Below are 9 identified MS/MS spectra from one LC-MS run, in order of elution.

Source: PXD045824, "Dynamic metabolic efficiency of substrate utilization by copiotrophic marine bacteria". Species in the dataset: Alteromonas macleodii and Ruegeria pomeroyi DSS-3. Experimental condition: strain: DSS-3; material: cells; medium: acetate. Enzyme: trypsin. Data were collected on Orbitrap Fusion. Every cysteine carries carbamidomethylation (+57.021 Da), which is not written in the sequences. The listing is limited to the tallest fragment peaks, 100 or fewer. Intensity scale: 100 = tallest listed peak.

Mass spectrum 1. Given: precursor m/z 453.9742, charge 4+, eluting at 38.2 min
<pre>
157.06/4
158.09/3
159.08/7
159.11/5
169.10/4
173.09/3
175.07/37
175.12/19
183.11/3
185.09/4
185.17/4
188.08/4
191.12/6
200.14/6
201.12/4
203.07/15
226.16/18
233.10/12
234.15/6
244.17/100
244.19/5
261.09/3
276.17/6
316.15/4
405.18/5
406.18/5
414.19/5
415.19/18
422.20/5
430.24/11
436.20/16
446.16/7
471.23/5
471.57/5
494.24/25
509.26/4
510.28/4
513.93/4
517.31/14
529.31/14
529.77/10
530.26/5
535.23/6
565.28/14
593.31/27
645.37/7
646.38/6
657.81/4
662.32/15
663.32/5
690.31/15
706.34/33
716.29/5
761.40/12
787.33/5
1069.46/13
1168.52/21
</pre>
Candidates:
#1 DSAKPANAGRDEEEVPK, probable, 90%
Assignments: 244.17 y2+, 529.77 y9++, 565.28 y10++, 657.81 y12++, 706.34 y13++, 471.23 y13+++, 513.93 y14+++, 203.07 b2+, 226.16 y2-H2O+, 414.19 y7-H2O++, 761.40 y14-H2O++, 175.07 a2+

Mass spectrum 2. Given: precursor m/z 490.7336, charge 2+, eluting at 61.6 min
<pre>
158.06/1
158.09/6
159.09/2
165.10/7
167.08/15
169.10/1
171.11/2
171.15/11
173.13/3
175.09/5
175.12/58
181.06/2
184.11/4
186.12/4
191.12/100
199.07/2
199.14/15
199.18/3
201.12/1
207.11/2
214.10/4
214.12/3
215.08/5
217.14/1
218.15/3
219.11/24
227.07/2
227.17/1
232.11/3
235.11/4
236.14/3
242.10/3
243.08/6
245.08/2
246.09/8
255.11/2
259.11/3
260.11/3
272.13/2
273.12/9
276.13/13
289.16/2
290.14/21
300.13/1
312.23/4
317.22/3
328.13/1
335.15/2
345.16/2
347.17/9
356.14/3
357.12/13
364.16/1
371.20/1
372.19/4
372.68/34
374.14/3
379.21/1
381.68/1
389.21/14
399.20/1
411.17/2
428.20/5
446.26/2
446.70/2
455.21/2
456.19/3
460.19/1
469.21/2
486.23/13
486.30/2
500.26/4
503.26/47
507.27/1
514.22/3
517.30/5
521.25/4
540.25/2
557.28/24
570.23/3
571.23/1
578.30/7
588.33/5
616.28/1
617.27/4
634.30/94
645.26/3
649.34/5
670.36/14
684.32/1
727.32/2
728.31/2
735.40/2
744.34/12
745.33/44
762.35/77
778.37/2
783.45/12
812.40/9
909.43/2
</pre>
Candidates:
#1 AFQMNVDR, confident, 99%
Assignments: 175.12 y1+, 290.14 y2+, 389.21 y3+, 503.26 y4+, 634.30 y5+, 762.35 y6+, 381.68 y6++, 909.43 y7+, 219.11 b2+, 347.17 b3+, 158.09 y1-NH3+, 273.12 y2-NH3+, 371.20 y3-H2O+, 372.19 y3-NH3+, 486.23 y4-NH3+, 616.28 y5-H2O+, 617.27 y5-NH3+, 744.34 y6-H2O+, 745.33 y6-NH3+, 372.68 y6-H2O++, 446.70 y7-NH3++, 191.12 a2+, 186.12 internal NV-CO, 214.12 internal NV, 232.11 internal QM-CO, 246.09 internal MN, 260.11 internal QM, 276.13 internal FQ, 345.16 internal MNV, 460.19 internal MNVD
Probable second peptide in the scan: EDFAAEVAK (2+, m/z 490.24): 218.15 y2+, 245.08 b2+, 317.22 y3+, 446.26 y4+, 517.30 y5+, 588.33 y6+, 735.40 y7+

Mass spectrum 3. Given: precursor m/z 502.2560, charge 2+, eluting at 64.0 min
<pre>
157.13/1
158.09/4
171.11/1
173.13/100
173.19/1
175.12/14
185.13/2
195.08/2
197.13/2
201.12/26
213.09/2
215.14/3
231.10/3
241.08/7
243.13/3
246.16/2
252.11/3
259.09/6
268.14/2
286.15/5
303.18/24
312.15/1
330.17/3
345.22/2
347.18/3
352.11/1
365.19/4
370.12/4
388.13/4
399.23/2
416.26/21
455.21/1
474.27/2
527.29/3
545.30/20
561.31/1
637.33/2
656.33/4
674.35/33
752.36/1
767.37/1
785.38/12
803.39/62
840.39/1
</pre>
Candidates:
#1 SLEEEIGAR, confident, 99%
Assignments: 175.12 y1+, 246.16 y2+, 303.18 y3+, 416.26 y4+, 545.30 y5+, 674.35 y6+, 803.39 y7+, 201.12 b2+, 330.17 b3+, 158.09 y1-NH3+, 286.15 y3-NH3+, 399.23 y4-NH3+, 527.29 y5-H2O+, 656.33 y6-H2O+, 785.38 y7-H2O+, 312.15 b3-H2O+, 173.13 a2+, 171.11 internal IG, 215.14 internal LE-CO, 231.10 internal EE-CO, 241.08 internal EE-H2O, 243.13 internal LE, 259.09 internal EE, 370.12 internal EEE-H2O, 388.13 internal EEE

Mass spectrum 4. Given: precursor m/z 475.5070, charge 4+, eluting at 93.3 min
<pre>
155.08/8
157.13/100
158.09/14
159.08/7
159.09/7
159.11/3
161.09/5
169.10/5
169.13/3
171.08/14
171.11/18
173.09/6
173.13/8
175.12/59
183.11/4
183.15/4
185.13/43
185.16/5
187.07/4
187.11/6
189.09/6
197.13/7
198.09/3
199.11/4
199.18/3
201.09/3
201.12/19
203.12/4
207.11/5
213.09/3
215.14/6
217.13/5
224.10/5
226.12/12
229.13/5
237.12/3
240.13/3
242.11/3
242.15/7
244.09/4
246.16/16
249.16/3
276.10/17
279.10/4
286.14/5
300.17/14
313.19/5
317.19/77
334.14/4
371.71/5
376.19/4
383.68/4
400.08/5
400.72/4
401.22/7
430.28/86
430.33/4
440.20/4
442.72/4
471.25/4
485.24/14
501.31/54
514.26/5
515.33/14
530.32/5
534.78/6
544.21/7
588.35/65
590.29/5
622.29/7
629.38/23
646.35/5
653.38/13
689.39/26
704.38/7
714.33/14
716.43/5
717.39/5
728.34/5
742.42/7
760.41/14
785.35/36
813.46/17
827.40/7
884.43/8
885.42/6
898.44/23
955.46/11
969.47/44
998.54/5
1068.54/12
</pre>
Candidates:
#1 ALYDGHAVAAVAATSALAAR, confident, 99%
Assignments: 175.12 y1+, 246.16 y2+, 317.19 y3+, 430.28 y4+, 501.31 y5+, 588.35 y6+, 689.39 y7+, 185.13 b2+, 728.34 b7+, 827.40 b8+, 898.44 b9+, 969.47 b10+, 485.24 b10++, 1068.54 b11+, 534.78 b11++, 158.09 y1-NH3+, 229.13 y2-NH3+, 300.17 y3-NH3+, 742.42 y8-H2O+, 371.71 y8-H2O++, 813.46 y9-H2O+, 157.13 a2+, 471.25 precursor-NH3++++, 155.08 internal AT-H2O, 159.08 internal SA, 161.09 internal TS-CO, 171.08 internal TS-H2O, 171.11 internal AV, 173.09 internal AT, 189.09 internal TS, 242.15 internal AVA, 279.10 internal YD, 313.19 internal AVAA

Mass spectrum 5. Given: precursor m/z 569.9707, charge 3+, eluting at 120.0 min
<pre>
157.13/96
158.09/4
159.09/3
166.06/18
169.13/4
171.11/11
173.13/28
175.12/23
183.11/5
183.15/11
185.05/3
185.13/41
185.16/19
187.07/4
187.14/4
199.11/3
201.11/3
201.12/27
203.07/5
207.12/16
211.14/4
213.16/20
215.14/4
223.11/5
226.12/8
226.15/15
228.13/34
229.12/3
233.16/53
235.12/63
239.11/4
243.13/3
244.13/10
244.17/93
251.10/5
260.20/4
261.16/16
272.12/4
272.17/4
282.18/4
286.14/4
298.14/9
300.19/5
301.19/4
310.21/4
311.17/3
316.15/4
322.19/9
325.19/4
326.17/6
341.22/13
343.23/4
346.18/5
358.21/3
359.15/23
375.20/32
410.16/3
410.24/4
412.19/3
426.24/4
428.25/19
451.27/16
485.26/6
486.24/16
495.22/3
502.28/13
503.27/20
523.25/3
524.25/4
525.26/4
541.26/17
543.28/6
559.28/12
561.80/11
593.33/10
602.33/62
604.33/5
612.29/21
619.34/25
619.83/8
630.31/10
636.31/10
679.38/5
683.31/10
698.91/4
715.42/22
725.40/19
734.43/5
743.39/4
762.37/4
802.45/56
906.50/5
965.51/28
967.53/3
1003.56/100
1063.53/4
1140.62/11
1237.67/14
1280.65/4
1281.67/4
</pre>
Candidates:
#1 ALSGVDSLYSIVQMPK, confident, 99%
Assignments: 244.17 y2+, 375.20 y3+, 503.27 y4+, 602.33 y5+, 715.42 y6+, 358.21 y6++, 802.45 y7+, 965.51 y8+, 1280.65 y11+, 185.13 b2+, 428.25 b5+, 543.28 b6+, 630.31 b7+, 743.39 b8+, 226.15 y2-H2O+, 485.26 y4-H2O+, 486.24 y4-NH3+, 311.17 b4-H2O+, 410.24 b5-H2O+, 525.26 b6-H2O+, 612.29 b7-H2O+, 157.13 a2+, 226.12 internal SGV-H2O, 244.13 internal SGV, 272.12 internal GVD, 282.18 internal SIV-H2O, 298.14 internal DSL-H2O, 300.19 internal SIV, 316.15 internal DSL, 341.22 internal IVQ, 359.15 internal SGVD, 1281.67 y11+ isotope

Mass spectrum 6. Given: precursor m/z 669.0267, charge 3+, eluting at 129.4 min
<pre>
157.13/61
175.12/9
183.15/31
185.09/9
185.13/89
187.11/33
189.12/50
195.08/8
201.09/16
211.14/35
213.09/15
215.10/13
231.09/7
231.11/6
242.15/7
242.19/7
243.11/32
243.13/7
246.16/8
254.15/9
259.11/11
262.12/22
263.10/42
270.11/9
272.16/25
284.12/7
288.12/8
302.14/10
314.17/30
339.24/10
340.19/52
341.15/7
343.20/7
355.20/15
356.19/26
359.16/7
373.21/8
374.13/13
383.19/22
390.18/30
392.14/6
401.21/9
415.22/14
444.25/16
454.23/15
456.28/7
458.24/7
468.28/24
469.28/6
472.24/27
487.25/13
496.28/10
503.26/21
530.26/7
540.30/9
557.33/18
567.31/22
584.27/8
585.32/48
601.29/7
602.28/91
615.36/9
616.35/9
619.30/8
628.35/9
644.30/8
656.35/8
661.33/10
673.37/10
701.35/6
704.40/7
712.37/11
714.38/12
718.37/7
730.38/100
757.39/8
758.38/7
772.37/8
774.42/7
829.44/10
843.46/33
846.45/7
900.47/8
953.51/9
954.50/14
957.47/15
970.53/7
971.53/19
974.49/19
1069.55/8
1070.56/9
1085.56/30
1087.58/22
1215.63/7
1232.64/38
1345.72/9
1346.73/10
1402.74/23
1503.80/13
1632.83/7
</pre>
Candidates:
#1 LAETGLFNQIKPLEFDVA, confident, 99%
Assignments: 189.12 y2+, 185.13 b2+, 314.17 b3+, 415.22 b4+, 472.24 b5+, 585.32 b6+, 974.49 b9+, 1087.58 b10+, 1402.74 y12-H2O+, 454.23 b5-H2O+, 567.31 b6-H2O+, 714.38 b7-H2O+, 957.47 b9-NH3+, 1070.56 b10-NH3+, 157.13 a2+, 444.25 a5+, 557.33 a6+, 254.15 internal TGL-H2O, 270.11 internal ETG-H2O, 272.16 internal TGL, 284.12 internal AET-H2O, 288.12 internal ETG, 302.14 internal AET, 339.24 internal IKP, 340.19 internal PLE, 356.19 internal NQI, 359.16 internal AETG, 374.13 internal EFD-H2O, 390.18 internal FNQ, 392.14 internal EFD, 401.21 internal ETGL, 468.28 internal KPLE, 487.25 internal PLEF, 503.26 internal LFNQ, 602.28 internal PLEFD, 701.35 internal PLEFDV

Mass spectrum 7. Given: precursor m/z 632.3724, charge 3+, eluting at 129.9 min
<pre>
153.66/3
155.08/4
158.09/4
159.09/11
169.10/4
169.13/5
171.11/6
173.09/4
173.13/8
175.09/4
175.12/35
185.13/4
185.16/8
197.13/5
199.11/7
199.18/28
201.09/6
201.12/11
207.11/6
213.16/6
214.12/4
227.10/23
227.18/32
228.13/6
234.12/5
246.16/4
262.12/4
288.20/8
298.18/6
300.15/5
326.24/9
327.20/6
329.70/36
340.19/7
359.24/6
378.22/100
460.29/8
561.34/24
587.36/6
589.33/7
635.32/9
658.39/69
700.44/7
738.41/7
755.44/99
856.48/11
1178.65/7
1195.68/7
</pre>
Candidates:
#1 LLVLNFPELTPPTTIAR, confident, 99%
Assignments: 175.12 y1+, 246.16 y2+, 359.24 y3+, 460.29 y4+, 561.34 y5+, 658.39 y6+, 329.70 y6++, 755.44 y7+, 378.22 y7++, 856.48 y8+, 1195.68 y11+, 227.18 b2+, 326.24 b3+, 700.44 b6+, 158.09 y1-NH3+, 738.41 y7-NH3+, 1178.65 y11-NH3+, 589.33 y11-H2O++, 199.18 a2+, 171.11 internal TP-CO, 185.13 internal IA, 185.16 internal LV-CO, 199.11 internal TP, 213.16 internal LV, 227.10 internal PE, 228.13 internal LN, 234.12 internal NF-CO, 262.12 internal NF, 327.20 internal VLN, 340.19 internal PEL

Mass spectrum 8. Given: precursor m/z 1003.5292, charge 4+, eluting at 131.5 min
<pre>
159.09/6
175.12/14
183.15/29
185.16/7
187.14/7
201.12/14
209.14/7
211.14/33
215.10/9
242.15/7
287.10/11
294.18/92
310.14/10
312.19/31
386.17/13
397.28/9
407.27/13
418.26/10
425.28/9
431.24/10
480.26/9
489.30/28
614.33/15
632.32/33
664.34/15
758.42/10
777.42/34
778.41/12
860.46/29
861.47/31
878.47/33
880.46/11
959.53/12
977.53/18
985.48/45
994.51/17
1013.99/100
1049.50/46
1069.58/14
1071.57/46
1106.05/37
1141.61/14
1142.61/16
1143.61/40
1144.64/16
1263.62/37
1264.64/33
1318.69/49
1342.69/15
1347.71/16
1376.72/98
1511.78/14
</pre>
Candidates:
#1 HVQIADLTVGNDLPLTIIAGPCQLESADHAQMIAGTLK, probable, 90%
Assignments: 418.26 y4+, 489.30 y5+, 861.47 y8+, 431.24 y8++, 1069.58 y10+, 1342.69 y13+, 985.48 y18++, 1013.99 y19++, 1049.50 y20++, 1106.05 y21++, 664.34 b6+, 777.42 b7+, 878.47 b8+, 977.53 b9+, 1263.62 b12+, 632.32 b12++, 1376.72 b13+, 201.12 y4-NH3++, 860.46 b8-H2O+, 959.53 b9-H2O+, 480.26 b9-H2O++, 1141.61 b22-NH3++, 209.14 a2+, 183.15 internal LP-CO, 211.14 internal LP, 242.15 internal QI, 287.10 internal GND, 294.18 internal PLT-H2O, 312.19 internal PLT, 386.17 internal VGND, 425.28 internal LPLT

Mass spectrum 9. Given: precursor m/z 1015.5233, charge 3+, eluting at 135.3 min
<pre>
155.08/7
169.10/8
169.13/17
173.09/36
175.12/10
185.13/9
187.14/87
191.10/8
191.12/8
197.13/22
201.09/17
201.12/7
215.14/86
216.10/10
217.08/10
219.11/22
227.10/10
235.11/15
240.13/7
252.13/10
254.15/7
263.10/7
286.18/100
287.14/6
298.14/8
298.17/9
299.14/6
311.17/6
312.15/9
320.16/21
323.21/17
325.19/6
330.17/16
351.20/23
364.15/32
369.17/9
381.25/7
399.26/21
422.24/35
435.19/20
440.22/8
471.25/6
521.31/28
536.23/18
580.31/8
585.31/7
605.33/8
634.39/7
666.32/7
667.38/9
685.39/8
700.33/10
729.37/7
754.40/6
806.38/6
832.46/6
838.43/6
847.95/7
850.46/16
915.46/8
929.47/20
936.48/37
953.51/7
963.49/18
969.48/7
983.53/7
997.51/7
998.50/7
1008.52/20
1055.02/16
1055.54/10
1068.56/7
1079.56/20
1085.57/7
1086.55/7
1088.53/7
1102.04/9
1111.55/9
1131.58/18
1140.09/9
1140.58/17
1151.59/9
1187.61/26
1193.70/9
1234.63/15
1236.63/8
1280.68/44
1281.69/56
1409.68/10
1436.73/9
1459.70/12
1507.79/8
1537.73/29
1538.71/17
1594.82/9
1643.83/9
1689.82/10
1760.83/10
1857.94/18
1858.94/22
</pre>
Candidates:
#1 TIALSQASDELAAFDRPAPPGVAVITDFAT, probable, 90%
Assignments: 191.10 y2+, 1187.61 y12+, 1079.56 y21++, 215.14 b2+, 286.18 b3+, 399.26 b4+, 685.39 b7+, 1689.82 b16+, 1857.94 b18+, 929.47 b18++, 1055.02 b21++, 1140.09 b23++, 173.09 y2-H2O+, 320.16 y3-H2O+, 435.19 y4-H2O+, 536.23 y5-H2O+, 197.13 b2-H2O+, 381.25 b4-H2O+, 667.38 b7-H2O+, 754.40 b8-H2O+, 998.50 b10-H2O+, 1111.55 b11-H2O+, 969.48 b19-NH3++, 1131.58 b23-NH3++, 187.14 a2+, 252.13 internal PPG, 254.15 internal PGV, 287.14 internal SQA, 312.15 internal ITD-H2O, 325.19 internal PGVA, 330.17 internal ITD, 351.20 internal PPGV, 364.15 internal TDF, 422.24 internal PPGVA, 521.31 internal PPGVAV, 1858.94 b18+ isotope